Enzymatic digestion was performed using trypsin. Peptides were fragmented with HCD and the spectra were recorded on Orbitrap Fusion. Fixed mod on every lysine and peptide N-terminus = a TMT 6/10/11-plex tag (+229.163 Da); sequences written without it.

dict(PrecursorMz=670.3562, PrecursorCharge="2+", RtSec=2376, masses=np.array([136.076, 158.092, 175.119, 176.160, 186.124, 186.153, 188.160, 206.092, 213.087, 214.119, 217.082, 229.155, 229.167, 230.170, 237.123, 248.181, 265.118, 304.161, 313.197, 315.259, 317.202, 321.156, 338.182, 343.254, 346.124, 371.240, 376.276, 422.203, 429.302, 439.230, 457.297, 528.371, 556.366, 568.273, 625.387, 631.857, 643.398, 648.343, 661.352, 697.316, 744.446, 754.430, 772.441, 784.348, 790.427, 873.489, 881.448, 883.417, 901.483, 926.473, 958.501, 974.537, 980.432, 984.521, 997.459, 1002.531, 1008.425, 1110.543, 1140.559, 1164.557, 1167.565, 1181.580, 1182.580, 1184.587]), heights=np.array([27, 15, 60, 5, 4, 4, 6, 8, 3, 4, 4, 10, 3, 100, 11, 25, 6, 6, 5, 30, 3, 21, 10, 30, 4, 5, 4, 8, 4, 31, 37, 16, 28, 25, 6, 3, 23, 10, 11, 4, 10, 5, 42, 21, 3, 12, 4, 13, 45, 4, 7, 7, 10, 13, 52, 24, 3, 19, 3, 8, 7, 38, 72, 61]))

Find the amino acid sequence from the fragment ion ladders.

For precursor m/z 670.3562 and charge 2+: neutral mass 1338.698 Da.

The y-ion series, read from the C-terminus, with a start of 19.018 (water plus a proton):
y1 175.119: +156.101 = R
y2 338.182: +163.063 = Y
y3 439.230: +101.048 = T
y4 568.273: +129.043 = E
y5 697.316: +129.043 = E
y6 784.348: +87.032 = S
y7 883.417: +99.069 = V
y8 997.459: +114.042 = N
Remaining mass between the last y ion and MH+: 342.25 = L/I with the terminal +229.16

From a start of one proton (1.007), the b ions read from the N-terminal end:
b1 343.254: +342.247 = L/I with the terminal +229.16
b2 457.297: +114.043 = N
b3 556.366: +99.069 = V
b4 643.398: +87.032 = S
b5 772.441: +129.043 = E
b6 901.483: +129.042 = E
b7 1002.531: +101.048 = T
Last b -> MH+ - H2O (whole peptide): 319.16 = a gap that could be R + Y

Match = INVSEETYR, mass (calc.) = 1338.698 Da. The mass differences alone cannot distinguish L from I.

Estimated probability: 99%
Fragment annotation: {"tag ion": 230.170, "y1": 175.119, "y8": 997.459, "b6": 901.483, "b5": 772.441, "b2": 457.297, "y3": 439.230, "b1": 343.254, "a1": 315.259, "b3": 556.366, "immonium Y": 136.076, "y4": 568.273, "b7": 1002.531, "b4": 643.398, "y2-17": 321.156, "y6": 784.348, "a3": 528.371, "y1-17": 158.092, "y7": 883.417, "b7-18": 984.521, "a6": 873.489, "prec-18^2": 661.352, "internal-TY-28": 237.123, "y8-17": 980.432, "a5": 744.446, "y2": 338.182, "y3-17": 422.203, "a7": 974.537, "b4-18": 625.387, "internal-TY": 265.118, "b5-18": 754.430, "a2": 429.302, "internal-SE": 217.082, "y5": 697.316, "internal-NV": 214.119, "internal-NV-28": 186.124, "internal-SEE": 346.124}